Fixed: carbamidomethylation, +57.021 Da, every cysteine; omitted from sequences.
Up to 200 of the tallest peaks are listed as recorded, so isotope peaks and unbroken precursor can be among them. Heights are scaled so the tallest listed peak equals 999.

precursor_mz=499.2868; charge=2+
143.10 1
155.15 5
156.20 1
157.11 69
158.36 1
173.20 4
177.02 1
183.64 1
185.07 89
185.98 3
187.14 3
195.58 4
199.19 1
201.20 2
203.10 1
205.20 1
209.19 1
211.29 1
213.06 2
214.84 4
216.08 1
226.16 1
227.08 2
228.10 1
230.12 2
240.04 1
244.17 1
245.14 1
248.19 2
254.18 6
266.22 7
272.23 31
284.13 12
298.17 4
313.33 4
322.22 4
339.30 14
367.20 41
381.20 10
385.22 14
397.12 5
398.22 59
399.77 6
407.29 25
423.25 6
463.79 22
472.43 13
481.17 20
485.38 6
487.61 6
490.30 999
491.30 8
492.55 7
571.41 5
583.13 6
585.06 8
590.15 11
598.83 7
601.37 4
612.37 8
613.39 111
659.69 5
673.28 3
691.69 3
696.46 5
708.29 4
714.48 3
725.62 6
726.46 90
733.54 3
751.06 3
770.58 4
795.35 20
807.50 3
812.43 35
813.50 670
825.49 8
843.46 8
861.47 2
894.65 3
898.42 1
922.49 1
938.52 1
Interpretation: ALSIDTIEK(+8) - secure, 99%
Chemical formula: C37[13C]6H76N8[15N]2O16
Monoisotopic mass: 996.5583 Da
Mass error: +0.8 ppm
Matched intensity: 87%
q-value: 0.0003
Measured neutral mass: 996.559 Da
Order taken from the database: D5-K9
Assigned peaks: 490.30 [p-H2O 2+], 813.50 [y(7)], 613.39 [y(5)], 726.46 [y(6)], 185.07 [b(2)], 157.11 [a(2)], 398.22 [y(7)-H2O 2+], 367.20 [b(4)-H2O], 272.23 [b(3)], 407.29 [y(7) 2+], 463.79 [y(8) 2+], 481.17 [y(4)-NH3]

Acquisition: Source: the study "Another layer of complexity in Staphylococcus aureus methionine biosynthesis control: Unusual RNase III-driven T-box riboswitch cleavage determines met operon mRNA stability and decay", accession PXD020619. Source organism: Staphylococcus aureus subsp. aureus str. Newman. Conditions of this sample: strain: Newman; material: cells; medium: chemically defined medium without methionine; treatment: methionine addition after methionine deprivation; dose: 10 mM methionine. Digest: trypsin. Expect fragment mass errors of up to 0.5 m/z.